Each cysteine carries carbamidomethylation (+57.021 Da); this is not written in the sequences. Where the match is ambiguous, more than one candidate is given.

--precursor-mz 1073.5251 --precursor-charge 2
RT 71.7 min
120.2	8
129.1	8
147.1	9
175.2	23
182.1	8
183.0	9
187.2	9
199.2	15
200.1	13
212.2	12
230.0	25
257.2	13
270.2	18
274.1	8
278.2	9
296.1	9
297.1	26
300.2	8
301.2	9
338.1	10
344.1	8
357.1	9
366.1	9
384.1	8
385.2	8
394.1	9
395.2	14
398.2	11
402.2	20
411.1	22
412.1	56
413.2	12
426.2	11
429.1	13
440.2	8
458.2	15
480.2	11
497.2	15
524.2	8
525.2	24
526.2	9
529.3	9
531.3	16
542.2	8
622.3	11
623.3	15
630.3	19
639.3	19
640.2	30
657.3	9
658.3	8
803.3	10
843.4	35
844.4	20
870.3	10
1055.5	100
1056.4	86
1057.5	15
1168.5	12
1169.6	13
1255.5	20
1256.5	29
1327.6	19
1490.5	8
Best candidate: QANDLDYASLPDNVVEQVR (99%)
Calculated mass: 2145.0338 Da
Mass error: +0.8 ppm
Neutral mass: 2145.036 Da
Peak identities: 175.2 (y(1)), 182.1 (b(2)-H2O), 183.0 (b(2)-NH3), 200.1 (b(2)), 257.2 (y(2)-NH3), 274.1 (y(2)), 296.1 (b(3)-H2O), 297.1 (b(3)-NH3), 384.1 (y(3)-H2O), 385.2 (y(3)-NH3), 402.2 (y(3)), 411.1 (b(4)-H2O), 412.1 (b(4)-NH3), 413.2 (b(4)-NH3 isotope), 429.1 (b(4)), 524.2 (b(5)-H2O), 525.2 (b(5)-NH3), 526.2 (b(5)-NH3 isotope), 531.3 (y(4)), 542.2 (b(5)), 630.3 (y(5)), 639.3 (b(6)-H2O), 640.2 (b(6)-NH3), 657.3 (b(6)), 803.3 (b(7)-NH3), 843.4 (y(7)), 844.4 (y(7) isotope), 1055.5 (y(9)), 1168.5 (y(10)), 1255.5 (y(11))

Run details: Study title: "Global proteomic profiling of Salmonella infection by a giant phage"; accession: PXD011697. This sample is of Salmonella phage SPN3US origin. Sample conditions: material: cells; medium: M9CA medium with glucose. Protein cleavage by trypsin. Which instrument? Orbitrap Fusion Lumos. Fragment tolerance: 0.5 m/z.